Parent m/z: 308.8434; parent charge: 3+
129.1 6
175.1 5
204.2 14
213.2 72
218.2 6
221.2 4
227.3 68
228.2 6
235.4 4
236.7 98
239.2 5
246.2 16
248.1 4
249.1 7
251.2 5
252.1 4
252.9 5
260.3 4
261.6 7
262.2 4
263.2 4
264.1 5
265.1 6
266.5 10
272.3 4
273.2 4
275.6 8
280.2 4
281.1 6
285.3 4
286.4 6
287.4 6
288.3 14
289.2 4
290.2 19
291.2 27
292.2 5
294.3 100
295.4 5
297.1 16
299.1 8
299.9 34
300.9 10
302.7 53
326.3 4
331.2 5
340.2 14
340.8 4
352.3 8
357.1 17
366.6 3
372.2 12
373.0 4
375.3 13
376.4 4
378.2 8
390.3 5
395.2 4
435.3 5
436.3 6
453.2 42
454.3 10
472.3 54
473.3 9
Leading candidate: THITPEVK (confidence 98%)
Mass error: +0.8 ppm
Bond coverage: 5 of 7
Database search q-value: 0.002
Measured neutral mass: 923.508 Da
Residues whose order the peaks leave open: T1-H2, V7-K8
Ions assigned: y2 at 246.2, y3 at 375.3, y4 at 472.3, y4^2 at 236.7, b2 at 239.2, b3 at 352.3, b4 at 453.2, b4^2 at 227.3, b6^2 at 340.2, b5^2 or y7^3 at 275.6, y3 13C at 376.4, b4 13C at 454.3, y4 13C at 473.3

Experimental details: The sample comes from Magallana gigas. The study asks how hypoxia-reoxygenation stress changes mitochondrial function and the mitochondrial proteome and phosphoproteome of the hypoxia-tolerant Pacific oyster. Gill mitochondria from oysters exposed to normoxia (control), 24 h hypoxia, or hypoxia followed by 1 h reoxygenation were analysed. Total mitochondrial proteome (n=3 per condition) and phosphoprotein-enriched fractions (n=5 per condition) were measured. Conditions of this sample: material: gill mitochondria; extract: phosphoprotein-enriched mitochondrial proteins. Proteolysis was carried out with trypsin. Low-resolution MS/MS; allow 0.5 m/z on fragment masses.